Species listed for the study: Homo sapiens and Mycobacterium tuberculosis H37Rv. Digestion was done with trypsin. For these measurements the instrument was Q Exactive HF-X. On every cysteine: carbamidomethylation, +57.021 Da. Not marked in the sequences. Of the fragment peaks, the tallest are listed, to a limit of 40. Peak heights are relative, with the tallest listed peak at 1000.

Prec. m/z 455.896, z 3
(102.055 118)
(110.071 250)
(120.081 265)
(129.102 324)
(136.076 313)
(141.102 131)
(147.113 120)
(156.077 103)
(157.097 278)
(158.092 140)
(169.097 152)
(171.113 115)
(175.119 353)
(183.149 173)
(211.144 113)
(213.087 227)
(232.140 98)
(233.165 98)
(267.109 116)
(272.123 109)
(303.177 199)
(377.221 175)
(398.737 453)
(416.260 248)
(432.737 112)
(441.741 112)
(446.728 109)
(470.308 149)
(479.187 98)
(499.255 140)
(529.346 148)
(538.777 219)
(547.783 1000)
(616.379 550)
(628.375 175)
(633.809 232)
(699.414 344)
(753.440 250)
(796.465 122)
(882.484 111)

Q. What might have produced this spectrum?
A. VGDPDEHSLLAGR (0.99)

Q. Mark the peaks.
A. 102.055 -> imm E, 110.071 -> imm H, 129.102 -> a2, 157.097 -> b2, 158.092 -> y1-NH3, 175.119 -> y1, 213.087 -> internal DP, 232.140 -> y2, 267.109 -> internal EH, 272.123 -> b3, 303.177 -> y3, 377.221 -> y7++, 416.260 -> y4, 432.737 -> y8-H2O++, 441.741 -> y8++, 479.187 -> internal PDEH, 499.255 -> y9++, 529.346 -> y5, 538.777 -> y10-H2O++, 547.783 -> y10++, 616.379 -> y6, 633.809 -> y12++, 753.440 -> y7, 882.484 -> y8

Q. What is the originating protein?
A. Probable multifunctional mycocerosic acid synthase membrane-associated Mas (mas, I6Y231, Mycobacterium tuberculosis), residues 1283 to 1295.

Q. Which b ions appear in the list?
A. b2 and b3.